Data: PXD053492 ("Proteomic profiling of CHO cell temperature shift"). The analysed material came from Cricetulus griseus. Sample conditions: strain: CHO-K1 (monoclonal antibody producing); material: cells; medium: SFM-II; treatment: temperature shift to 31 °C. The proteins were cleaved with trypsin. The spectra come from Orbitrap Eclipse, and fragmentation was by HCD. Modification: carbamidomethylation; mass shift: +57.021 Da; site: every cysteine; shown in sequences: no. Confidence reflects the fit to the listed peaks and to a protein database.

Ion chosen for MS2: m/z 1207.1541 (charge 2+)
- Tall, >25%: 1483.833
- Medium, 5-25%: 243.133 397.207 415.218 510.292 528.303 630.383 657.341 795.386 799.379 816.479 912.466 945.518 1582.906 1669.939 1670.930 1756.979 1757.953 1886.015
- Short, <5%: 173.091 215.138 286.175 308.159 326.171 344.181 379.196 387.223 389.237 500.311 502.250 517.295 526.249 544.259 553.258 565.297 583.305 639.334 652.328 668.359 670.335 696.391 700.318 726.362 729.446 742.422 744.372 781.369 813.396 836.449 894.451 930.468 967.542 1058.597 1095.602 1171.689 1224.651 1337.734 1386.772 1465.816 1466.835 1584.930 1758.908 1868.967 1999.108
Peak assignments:
389.237 → y3+
517.295 → y4+
630.383 → y5+
729.446 → y6+
816.479 → y7+
945.518 → y8+
1058.597 → y9+
1171.689 → y10+
1386.772 → y12+
1483.833 → y13+
742.422 → y13++
1582.906 → y14+
1669.939 → y15+
1756.979 → y16+
1886.015 → y17+
1999.108 → y18+
243.133 → b2+
344.181 → b3+
415.218 → b4+
528.303 → b5+
657.341 → b6+
744.372 → b7+
930.468 → b9+
1465.816 → y13-H2O+
1466.835 → y13-NH3+
1868.967 → y17-NH3+
326.171 → b3-H2O+
397.207 → b4-H2O+
510.292 → b5-H2O+
639.334 → b6-H2O+
726.362 → b7-H2O+
813.396 → b8-H2O+
912.466 → b9-H2O+
215.138 → a2+
387.223 → a4+
173.091 → int. TA
286.175 → int. ITA
668.359 → int. PSQLLE
1670.930 → y15+ M+1
Putative IDs:
#1 EITAIESSVPSQLLESVLQELK (prob. 99%)
Modifications: none
Monoisotopic mass: 2412.2999 Da
Mass error: -2.6 ppm
Bonds covered: 17 of 21
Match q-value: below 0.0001
Protein: Nuclear pore complex protein Nup155 (Nup155, A0A8C2N6I4)
Protein's organism: Cricetulus griseus
Neutral mass: 2412.294 Da
Residues the ladder does not order: E1-I2, S11-Q12, E20-K22